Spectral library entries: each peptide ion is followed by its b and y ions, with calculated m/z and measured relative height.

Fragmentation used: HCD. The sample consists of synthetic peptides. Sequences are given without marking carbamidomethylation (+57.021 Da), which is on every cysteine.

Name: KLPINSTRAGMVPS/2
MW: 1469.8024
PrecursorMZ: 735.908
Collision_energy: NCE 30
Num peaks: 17
203.103 100 y2
242.186 16 b2
302.171 6 y3
519.806 4 b10++
585.327 9 b11++
615.319 24 y12++
634.861 25 b12++
671.861 8 y13++
683.387 7 b13++
818.419 5 y8
905.451 10 y9
1019.494 30 y10
1132.578 9 y11
1169.646 3 b11
1229.631 83 y12
1268.714 12 b12
1342.715 8 y13

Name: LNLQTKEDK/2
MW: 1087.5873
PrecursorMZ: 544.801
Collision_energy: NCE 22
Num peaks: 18
147.113 31 y1
228.134 100 b2
262.140 92 y2
341.218 26 b3
391.182 14 y3
431.237 51 y7++
469.277 10 b4
471.748 4 b8++
488.259 81 y8++
519.277 11 y4
570.325 6 b5
620.325 36 y5
698.420 5 b6
748.384 42 y6
827.462 53 b7
861.468 67 y7
942.489 26 b8
975.511 9 y8

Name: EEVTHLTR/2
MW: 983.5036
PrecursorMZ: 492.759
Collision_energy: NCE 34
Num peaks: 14
175.119 28 y1
259.092 51 b2
263.658 53 y4++
276.167 29 y2
314.182 40 y5++
358.161 5 b3
363.716 20 y6++
389.251 62 y3
428.238 8 y7++
526.310 77 y4
596.267 2 b5
627.357 100 y5
726.426 54 y6
855.468 6 y7

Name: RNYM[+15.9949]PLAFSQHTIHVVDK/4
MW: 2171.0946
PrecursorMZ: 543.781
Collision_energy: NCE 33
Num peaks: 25
147.113 14 y1
262.140 23 y2
271.151 14 b2
291.129 55 b4++
339.655 4 b5++
361.208 18 y3
434.215 92 b3
437.567 1 y11+++
460.277 9 y4
474.767 7 y8++
531.291 4 y14+++
538.796 1 y9++
581.250 100 b4
597.336 13 y5
655.846 17 y11++
691.365 45 y12++
710.420 7 y6
747.907 6 y13++
791.387 5 b6
796.433 20 y14++
811.467 13 y7
862.424 4 b7
948.526 11 y8
1076.585 1 y9
1163.617 4 y10

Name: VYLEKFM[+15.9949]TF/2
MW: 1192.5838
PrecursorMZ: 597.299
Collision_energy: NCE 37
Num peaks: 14
166.086 38 y1
263.139 100 b2
267.134 31 y2
376.223 7 b3
414.169 15 y3
505.266 4 b4
561.238 13 y4
633.361 2 b5
689.333 47 y5
780.429 7 b6
818.375 37 y6
927.464 2 b7
931.459 46 y7
1094.523 10 y8

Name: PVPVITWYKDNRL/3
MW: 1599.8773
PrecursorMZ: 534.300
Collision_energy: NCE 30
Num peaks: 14
197.128 43 b2
393.250 3 b4
402.246 14 y3
497.759 3 y7++
517.273 6 y4
548.283 10 y8++
604.825 24 y9++
654.359 13 y10++
702.885 100 y11++
752.420 4 y12++
808.431 15 y6
994.510 9 y7
1095.558 10 y8
1208.642 6 y9

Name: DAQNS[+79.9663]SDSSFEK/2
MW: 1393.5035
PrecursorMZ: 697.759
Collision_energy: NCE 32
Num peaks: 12
147.113 53 y1
187.071 100 b2
276.155 43 y2
315.130 43 b3
423.224 40 y3
429.173 13 b4
510.256 39 y4
597.288 79 y5
712.315 36 y6
799.347 7 y7
966.345 31 y8
1080.388 47 y9

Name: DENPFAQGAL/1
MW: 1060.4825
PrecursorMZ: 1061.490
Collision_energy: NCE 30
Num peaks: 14
132.102 8 y1
203.139 4 y2
245.077 35 b2
260.160 7 y3
359.120 100 b3
388.219 26 y4
456.173 64 b4
459.256 18 y5
603.241 27 b5
674.278 59 b6
703.377 81 y7
802.337 33 b7
859.358 34 b8
930.395 17 b9

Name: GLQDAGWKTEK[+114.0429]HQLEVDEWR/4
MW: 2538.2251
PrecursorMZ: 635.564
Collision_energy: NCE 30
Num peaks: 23
171.113 38 b2
175.119 12 y1
299.171 10 b3
361.198 35 y2
490.241 17 y3
605.268 17 y4
606.294 20 y9++
666.666 7 y14+++
685.673 19 y15+++
704.336 24 y5
709.352 42 y16+++
727.363 16 y10++
733.363 8 b12++
747.694 100 y17+++
790.380 98 y18+++
791.884 9 y11++
833.379 26 y6
842.408 17 y12++
906.455 27 y13++
946.463 29 y7
1028.006 7 y15++
1063.524 8 y16++
1074.521 14 y8

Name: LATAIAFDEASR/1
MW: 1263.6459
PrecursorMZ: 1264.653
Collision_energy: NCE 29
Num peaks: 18
175.119 17 y1
262.151 4 y2
286.176 3 b3
333.188 22 y3
357.213 13 b4
462.231 100 y4
470.297 8 b5
541.334 7 b6
577.258 7 y5
688.403 2 b7
724.326 3 y6
795.363 5 y7
803.430 4 b8
932.472 4 b9
979.484 5 y9
1003.509 3 b10
1080.532 2 y10
1151.569 2 y11

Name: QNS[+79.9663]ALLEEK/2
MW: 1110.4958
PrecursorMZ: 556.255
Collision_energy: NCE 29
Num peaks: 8
147.113 42 y1
243.109 9 b2
276.155 45 y2
405.198 62 y3
518.282 100 y4
631.366 51 y5
702.403 19 y6
869.402 12 y7

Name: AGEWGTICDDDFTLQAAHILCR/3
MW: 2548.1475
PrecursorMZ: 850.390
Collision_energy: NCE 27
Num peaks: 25
129.066 3 b2
175.119 9 y1
258.108 17 b3
444.188 10 b4
448.234 4 y3
501.209 8 b5
561.318 4 y4
602.257 4 b6
665.358 7 y11++
698.377 12 y5
715.341 22 b7
722.872 4 y12++
769.414 14 y6
780.385 13 y13++
837.899 23 y14++
840.451 11 y7
917.914 100 y15++
968.509 13 y8
974.456 48 y16++
1024.980 29 y17++
1053.491 86 y18++
1081.594 10 y9
1146.530 16 y19++
1182.641 7 y10
1329.710 3 y11

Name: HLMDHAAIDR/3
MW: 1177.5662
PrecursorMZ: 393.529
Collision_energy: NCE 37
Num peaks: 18
175.119 100 y1
251.150 78 b2
290.146 13 y2
317.642 26 b5++
341.685 12 y6++
353.160 3 b6++
382.191 8 b3
388.679 1 b7++
399.199 3 y7++
403.230 23 y3
464.719 1 y8++
474.267 70 y4
497.218 79 b4
545.304 69 y5
634.277 4 b5
682.363 11 y6
797.390 6 y7
928.431 2 y8